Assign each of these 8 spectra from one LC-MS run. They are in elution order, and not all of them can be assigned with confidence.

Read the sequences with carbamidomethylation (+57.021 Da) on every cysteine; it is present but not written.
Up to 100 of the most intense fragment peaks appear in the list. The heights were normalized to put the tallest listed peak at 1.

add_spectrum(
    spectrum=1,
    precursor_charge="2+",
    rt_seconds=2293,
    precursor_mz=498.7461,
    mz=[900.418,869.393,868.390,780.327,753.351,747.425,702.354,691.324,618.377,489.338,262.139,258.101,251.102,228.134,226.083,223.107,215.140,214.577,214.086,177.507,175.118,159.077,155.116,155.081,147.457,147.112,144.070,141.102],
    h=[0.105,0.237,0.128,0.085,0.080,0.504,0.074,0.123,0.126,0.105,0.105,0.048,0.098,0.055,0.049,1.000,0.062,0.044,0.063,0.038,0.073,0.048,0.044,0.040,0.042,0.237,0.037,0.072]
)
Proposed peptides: unassigned

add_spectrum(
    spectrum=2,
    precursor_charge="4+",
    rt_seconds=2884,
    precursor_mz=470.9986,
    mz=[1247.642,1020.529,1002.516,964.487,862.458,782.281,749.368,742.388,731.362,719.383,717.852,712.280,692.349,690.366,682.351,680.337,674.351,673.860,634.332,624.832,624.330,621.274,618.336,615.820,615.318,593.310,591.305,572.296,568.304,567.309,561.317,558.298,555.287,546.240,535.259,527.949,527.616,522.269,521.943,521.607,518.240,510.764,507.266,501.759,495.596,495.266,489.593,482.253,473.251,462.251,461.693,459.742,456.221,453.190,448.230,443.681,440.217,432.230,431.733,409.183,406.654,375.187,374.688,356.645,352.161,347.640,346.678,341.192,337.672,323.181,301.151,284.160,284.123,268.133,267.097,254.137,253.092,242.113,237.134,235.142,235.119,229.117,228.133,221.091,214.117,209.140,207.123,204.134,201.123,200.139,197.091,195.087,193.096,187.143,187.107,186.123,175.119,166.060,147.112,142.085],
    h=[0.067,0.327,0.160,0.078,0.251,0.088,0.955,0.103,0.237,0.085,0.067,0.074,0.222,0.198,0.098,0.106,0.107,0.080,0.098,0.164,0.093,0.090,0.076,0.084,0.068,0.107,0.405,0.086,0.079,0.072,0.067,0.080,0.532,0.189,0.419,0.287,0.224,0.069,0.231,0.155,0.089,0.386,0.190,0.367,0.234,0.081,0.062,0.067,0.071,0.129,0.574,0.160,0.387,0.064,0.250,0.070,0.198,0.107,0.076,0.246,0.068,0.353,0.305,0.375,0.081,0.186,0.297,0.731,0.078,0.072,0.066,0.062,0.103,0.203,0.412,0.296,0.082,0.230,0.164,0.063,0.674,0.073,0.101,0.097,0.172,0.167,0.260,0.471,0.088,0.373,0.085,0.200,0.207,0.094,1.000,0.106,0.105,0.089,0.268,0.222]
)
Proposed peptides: unidentified

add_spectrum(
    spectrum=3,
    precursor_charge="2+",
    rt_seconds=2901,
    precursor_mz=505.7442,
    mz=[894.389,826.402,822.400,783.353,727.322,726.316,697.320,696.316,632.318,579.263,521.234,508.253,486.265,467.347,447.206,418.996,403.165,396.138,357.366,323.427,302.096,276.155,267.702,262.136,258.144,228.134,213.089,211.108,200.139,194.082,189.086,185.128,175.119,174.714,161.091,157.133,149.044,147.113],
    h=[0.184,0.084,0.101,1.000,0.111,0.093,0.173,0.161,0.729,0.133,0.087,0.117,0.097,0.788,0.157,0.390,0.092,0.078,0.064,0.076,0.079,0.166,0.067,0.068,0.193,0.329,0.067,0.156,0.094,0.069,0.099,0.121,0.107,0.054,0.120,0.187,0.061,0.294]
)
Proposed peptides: {"VQGFSTDEK": 0.90}
Peak identities: y1 147.11, a2 200.14, b2-NH3 211.11, b2 228.13, y2-H2O 258.14, y2 276.16, y8-H2O²⁺ 447.21, y5 579.26, y7 783.35, y8-NH3 894.39

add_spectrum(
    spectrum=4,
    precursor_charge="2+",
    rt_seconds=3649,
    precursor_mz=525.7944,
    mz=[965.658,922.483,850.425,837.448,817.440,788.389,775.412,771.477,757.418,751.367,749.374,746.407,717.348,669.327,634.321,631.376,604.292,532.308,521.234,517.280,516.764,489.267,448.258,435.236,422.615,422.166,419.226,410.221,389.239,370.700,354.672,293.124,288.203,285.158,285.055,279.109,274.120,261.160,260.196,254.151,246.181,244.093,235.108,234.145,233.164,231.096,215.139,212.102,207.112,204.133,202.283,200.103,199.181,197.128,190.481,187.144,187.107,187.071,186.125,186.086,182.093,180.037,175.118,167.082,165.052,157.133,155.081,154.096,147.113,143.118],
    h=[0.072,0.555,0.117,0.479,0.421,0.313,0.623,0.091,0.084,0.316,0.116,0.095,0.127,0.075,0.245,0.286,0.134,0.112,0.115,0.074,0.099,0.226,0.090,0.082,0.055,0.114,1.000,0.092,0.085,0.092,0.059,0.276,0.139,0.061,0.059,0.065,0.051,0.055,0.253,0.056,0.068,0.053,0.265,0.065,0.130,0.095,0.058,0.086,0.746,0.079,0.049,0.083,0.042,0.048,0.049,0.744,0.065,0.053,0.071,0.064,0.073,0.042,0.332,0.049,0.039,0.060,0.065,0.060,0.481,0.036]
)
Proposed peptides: {"KFSGIEELK": 0.85, "none of these": 0.15}
Peak identities: y1 147.11, y2 260.20, y3 389.24, precursor-NH3²⁺ 517.28, y7-H2O 757.42, y7 775.41, y8 922.48

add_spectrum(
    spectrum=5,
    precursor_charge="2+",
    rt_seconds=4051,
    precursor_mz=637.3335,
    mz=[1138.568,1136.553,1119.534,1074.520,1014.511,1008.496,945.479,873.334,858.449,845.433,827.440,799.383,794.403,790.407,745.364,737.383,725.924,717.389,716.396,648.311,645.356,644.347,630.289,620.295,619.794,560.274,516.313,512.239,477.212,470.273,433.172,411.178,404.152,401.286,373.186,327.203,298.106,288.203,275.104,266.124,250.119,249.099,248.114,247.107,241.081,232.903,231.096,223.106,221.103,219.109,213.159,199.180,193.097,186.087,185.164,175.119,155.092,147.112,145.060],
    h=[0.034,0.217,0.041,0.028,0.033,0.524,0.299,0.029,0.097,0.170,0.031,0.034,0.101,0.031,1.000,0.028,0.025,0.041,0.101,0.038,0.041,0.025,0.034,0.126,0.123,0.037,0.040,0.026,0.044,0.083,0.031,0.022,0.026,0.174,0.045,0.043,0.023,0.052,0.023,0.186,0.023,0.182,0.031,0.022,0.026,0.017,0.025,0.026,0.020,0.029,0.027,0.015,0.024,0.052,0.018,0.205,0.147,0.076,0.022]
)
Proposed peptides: no confident match
Seems to contain ions of: HQYEAEDILR, charge 2, m/z 637.31; its peaks: y1 175.12, b2 266.12, y2 288.20, y3 401.29, y4 516.31, y5 645.36, y6 716.40, y7 845.43, b7 873.33, y8 1008.50, y9 1136.55

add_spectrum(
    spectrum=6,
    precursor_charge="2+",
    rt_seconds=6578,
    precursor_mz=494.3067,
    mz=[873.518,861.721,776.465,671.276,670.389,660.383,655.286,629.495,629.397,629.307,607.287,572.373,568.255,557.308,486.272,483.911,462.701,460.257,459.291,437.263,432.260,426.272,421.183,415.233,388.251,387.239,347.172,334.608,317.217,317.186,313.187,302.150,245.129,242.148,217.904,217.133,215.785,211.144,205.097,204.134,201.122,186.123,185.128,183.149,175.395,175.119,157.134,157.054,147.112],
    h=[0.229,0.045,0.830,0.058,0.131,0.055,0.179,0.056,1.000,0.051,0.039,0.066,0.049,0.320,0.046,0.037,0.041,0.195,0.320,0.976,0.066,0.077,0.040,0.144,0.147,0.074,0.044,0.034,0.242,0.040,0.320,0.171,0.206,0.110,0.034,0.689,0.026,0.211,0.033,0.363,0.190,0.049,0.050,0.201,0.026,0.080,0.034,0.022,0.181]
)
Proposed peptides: unassigned

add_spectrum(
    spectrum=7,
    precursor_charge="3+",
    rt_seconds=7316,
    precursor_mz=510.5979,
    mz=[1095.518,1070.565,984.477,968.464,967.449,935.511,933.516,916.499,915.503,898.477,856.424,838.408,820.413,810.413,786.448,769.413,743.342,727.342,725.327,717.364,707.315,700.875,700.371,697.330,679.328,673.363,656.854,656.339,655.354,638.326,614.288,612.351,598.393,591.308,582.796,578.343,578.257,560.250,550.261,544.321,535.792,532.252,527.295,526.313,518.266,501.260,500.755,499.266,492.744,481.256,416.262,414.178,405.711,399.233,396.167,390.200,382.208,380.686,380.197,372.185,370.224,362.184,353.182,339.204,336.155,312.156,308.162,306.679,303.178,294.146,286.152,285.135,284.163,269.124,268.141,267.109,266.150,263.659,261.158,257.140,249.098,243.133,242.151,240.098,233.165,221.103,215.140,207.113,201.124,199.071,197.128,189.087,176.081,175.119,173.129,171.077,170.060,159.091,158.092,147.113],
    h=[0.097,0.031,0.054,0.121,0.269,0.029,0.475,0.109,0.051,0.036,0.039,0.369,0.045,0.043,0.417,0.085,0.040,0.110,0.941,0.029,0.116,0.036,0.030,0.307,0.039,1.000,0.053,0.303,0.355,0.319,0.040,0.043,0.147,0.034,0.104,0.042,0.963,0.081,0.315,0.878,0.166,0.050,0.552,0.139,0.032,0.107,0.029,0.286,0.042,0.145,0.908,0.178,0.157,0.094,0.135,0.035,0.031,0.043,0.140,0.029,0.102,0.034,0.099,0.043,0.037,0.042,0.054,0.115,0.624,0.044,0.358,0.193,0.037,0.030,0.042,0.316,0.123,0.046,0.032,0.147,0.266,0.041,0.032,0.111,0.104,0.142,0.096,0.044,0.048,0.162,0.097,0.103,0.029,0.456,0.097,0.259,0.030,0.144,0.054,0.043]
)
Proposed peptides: no reliable match

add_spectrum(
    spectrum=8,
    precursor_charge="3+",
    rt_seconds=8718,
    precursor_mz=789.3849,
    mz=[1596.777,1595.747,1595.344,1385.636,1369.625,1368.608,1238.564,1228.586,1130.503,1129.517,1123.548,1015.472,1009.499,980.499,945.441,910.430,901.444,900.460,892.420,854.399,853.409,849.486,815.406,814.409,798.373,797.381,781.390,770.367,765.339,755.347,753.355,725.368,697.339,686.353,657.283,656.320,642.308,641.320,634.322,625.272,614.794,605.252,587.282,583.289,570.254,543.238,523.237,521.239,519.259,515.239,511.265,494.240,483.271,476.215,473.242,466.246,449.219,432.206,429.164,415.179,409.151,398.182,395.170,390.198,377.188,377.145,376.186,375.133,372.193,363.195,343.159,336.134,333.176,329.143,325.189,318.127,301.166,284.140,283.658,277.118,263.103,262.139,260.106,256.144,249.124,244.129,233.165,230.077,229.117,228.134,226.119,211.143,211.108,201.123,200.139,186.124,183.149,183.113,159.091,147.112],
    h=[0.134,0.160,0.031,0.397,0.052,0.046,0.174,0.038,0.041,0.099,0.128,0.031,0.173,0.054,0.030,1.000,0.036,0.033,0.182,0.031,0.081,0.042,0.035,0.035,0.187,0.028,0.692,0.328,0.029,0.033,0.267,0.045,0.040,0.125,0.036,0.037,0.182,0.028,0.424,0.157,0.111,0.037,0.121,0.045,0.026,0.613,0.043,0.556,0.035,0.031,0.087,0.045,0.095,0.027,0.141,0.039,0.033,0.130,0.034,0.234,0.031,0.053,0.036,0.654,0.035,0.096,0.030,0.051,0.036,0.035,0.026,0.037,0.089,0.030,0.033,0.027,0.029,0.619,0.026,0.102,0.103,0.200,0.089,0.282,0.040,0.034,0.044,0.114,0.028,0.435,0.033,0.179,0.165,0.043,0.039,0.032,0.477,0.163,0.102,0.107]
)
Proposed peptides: not identified

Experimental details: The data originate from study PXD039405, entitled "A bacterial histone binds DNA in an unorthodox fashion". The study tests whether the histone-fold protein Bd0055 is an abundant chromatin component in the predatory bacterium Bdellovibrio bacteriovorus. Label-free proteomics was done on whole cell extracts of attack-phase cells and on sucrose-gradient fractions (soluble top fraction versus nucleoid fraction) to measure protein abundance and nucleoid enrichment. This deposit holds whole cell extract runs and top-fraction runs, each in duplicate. Sample details: organism: Bdellovibrio bacteriovorus; material: cells; extract: whole cell extract; method: Q Exactive, HCD, 120 min gradient. Protein cleavage by trypsin. Fragmentation type: HCD.